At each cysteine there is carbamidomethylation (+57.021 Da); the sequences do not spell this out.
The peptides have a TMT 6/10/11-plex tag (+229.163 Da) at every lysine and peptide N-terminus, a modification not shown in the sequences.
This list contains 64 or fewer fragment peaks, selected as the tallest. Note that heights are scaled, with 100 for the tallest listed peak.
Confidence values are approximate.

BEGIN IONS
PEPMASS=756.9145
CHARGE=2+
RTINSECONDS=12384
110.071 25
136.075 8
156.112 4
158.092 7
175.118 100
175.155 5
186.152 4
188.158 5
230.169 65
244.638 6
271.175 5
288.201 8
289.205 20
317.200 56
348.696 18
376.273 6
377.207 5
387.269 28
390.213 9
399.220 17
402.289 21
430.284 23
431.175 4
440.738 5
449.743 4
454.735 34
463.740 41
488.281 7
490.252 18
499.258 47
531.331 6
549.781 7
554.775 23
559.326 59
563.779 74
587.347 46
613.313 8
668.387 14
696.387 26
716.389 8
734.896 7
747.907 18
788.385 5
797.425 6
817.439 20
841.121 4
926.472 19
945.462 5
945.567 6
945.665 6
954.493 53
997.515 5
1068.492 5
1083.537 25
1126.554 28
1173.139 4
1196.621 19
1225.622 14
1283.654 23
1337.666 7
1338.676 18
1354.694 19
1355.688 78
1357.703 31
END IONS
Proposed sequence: SLEHTEAEVLR (0.99)
Modified residues: only the fixed ones
Error: -0.1 ppm
Matched intensity: 77%
Bond coverage: 10 of 10
Measured neutral mass: 1511.814 Da
Order taken from the database: none
Peak identities: 110.07: immonium H, 158.09: y1-NH3, 175.12: y1, 230.17: cleaved tag, 271.18: y2-NH3, 288.20: y2, 289.21: a1, 317.20: b1, 387.27: y3, 390.21: b5-H2O²⁺, 399.22: b5²⁺, 402.29: a2, 430.28: b2, 431.18: int TEAE, 454.74: b6-H2O²⁺, 463.74: b6²⁺, 490.25: b7-H2O²⁺, 499.26: b7²⁺, 531.33: a3, 554.78: b8-H2O²⁺, 559.33: b3, 563.78: b8²⁺, 587.35: y5, 613.31: b9²⁺, 668.39: a4, 696.39: b4, 716.39: y6, 747.91: p-H2O²⁺, 797.43: b5, 817.44: y7, 926.47: b6, 954.49: y8, 997.52: b7, 1083.54: y9, 1126.55: b8, 1196.62: y10, 1225.62: b9

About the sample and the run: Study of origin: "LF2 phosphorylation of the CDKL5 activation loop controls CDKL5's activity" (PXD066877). The specimen is from Chlamydomonas reinhardtii. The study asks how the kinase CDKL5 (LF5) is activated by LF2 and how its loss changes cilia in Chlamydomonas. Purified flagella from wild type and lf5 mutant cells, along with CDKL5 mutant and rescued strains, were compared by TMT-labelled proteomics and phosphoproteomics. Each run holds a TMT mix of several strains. Experimental condition: method: TMT 6-plex, Q Exactive Plus. enzyme=trypsin. The experiment used HCD for fragmentation.